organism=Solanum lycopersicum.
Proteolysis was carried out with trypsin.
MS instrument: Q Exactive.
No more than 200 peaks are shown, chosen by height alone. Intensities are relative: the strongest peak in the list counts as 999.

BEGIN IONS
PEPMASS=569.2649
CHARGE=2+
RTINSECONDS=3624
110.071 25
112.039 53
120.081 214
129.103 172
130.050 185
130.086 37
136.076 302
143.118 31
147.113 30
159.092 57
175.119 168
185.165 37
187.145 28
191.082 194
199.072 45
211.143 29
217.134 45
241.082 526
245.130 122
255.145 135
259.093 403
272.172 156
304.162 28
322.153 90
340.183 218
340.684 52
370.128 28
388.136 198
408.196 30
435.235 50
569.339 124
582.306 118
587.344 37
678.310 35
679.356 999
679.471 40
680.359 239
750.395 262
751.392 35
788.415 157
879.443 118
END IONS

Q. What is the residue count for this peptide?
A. 9 amino acid residues.

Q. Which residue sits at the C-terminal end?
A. Arginine, written R.

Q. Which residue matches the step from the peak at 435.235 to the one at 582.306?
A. Peak-to-peak difference 147.071; matches phenylalanine (F), residue mass 147.068.

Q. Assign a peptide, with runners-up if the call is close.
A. (ac)-SEEAPFYPR
Confidence in the match: very high, 99%

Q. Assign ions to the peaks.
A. {"120.081": "imm(F)", "130.050": "b1", "136.076": "imm(Y)", "175.119": "y1", "217.134": "int. PF-CO", "241.082": "b2-H2O", "245.130": "int. PF", "255.145": "y2-NH3", "259.093": "b2", "272.172": "y2", "340.183": "y5^2", "340.684": "y5^2+i", "370.128": "b3-H2O", "388.136": "b3", "435.235": "y3", "582.306": "y4", "679.356": "y5", "680.359": "y5+i", "750.395": "y6", "751.392": "y6+i", "879.443": "y7"}

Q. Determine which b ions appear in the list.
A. b1, b2 and b3.

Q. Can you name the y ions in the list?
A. y1, y2, y3, y4, y5, y6 and y7.

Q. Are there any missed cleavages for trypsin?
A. No site was missed.